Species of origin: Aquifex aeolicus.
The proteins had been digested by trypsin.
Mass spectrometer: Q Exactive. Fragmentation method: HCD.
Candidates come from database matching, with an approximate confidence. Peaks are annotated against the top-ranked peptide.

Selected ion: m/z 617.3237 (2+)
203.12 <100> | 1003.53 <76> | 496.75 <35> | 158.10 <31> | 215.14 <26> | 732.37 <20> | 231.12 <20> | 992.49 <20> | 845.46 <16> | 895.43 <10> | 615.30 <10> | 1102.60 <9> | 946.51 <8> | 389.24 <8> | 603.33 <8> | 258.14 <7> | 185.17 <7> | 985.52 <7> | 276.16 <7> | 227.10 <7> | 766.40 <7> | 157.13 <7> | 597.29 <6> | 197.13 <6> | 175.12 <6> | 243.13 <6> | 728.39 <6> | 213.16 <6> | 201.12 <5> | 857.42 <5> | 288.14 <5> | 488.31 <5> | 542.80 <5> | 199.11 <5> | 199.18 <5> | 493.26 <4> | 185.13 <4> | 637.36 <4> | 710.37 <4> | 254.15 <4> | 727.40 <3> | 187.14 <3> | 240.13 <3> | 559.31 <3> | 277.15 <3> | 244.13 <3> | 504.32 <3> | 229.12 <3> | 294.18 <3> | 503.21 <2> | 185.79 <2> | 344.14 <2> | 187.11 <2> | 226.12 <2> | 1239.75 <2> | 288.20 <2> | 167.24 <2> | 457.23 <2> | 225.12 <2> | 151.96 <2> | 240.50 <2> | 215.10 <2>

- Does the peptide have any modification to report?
  No reportable modification.

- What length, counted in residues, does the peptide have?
  It has 11 residues.

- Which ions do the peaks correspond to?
  - a2, 203.12
- y9, 1003.53
- int. TI, 215.14
- y6, 732.37
- b2, 231.12
- y7, 845.46
- y10, 1102.60
- y8, 946.51
- y3, 389.24
- y5, 603.33
- y2-H2O, 258.14
- int. VI-CO, 185.17
- y9-H2O, 985.52
- y2, 276.16
- int. TI-H2O, 197.13
- int. IE, 243.13
- int. VI, 213.16
- b3, 288.14
- y4, 488.31
- y10-H2O++, 542.80
- y9-H2O++, 493.26
- int. TI-CO, 187.14
- int. EDV, 344.14
- int. IEDV, 457.23
- int. IE-H2O, 225.12

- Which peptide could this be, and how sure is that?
  MVGTIEDVIEK
How sure: 99%

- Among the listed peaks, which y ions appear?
  y2, y3, y4, y5, y6, y7, y8, y9 and y10.